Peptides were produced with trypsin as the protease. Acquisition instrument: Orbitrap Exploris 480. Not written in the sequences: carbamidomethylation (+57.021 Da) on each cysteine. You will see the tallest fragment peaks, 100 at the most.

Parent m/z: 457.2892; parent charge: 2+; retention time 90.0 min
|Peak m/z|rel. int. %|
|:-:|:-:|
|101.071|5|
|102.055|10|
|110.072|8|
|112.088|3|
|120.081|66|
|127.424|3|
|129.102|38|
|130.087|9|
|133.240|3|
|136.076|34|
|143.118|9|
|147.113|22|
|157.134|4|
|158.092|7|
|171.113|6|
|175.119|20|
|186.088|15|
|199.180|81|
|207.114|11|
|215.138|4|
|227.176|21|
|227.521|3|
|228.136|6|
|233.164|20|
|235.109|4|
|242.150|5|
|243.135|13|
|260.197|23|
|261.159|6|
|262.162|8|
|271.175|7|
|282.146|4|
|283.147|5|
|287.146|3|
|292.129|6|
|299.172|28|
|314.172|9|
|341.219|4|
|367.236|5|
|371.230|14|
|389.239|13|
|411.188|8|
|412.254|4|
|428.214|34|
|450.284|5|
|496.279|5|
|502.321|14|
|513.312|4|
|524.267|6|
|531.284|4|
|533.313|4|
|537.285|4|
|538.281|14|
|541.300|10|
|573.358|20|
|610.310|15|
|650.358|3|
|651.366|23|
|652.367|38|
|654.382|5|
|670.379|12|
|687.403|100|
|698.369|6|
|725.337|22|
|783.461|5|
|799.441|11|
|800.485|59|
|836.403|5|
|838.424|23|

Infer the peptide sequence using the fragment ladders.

The neutral mass of the precursor (m/z 457.2892, 2+) is 912.564 Da.

Take water plus a proton (19.018) as the start and read the y series from the C-terminus:
y1 147.113: +128.095 = K
y2 260.197: +113.084 = L/I
y3 389.239: +129.042 = E
y4 502.321: +113.082 = L/I
y5 573.358: +71.037 = A
y6 687.403: +114.045 = N
y7 800.485: +113.082 = L/I
Whole peptide (MH+) minus the last y ion: 113.09 = L/I

We read the b series from the N-terminus, starting from a proton (1.007):
b2 227.176: +226.169 = tentatively L/I + L/I
b3 341.219: +114.043 = N
b4 412.254: +71.035 = A
b6 654.382: +242.128 = a gap that could be E + L/I, or K + N
The last b ion falls 241.18 short of MH+ minus water, which corresponds to a gap that could be K + L/I

Matched peptide: ILNALEIK. Calculated mass: 912.564 Da. These steps cannot tell L from I.

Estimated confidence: confident
Peak assignments:
102.055 → Imm-E
129.102 → y1-H2O+
130.087 → y1-NH3+
147.113 → y1+
199.180 → a2+
227.176 → b2+
260.197 → y2+
299.172 → int(LNA)
314.172 → int(ALE)
341.219 → b3+
371.230 → y3-H2O+
389.239 → y3+
412.254 → b4+
428.214 → int(NALE)
502.321 → y4+
573.358 → y5+
654.382 → b6+
670.379 → y6-NH3+
687.403 → y6+
783.461 → y7-NH3+
800.485 → y7+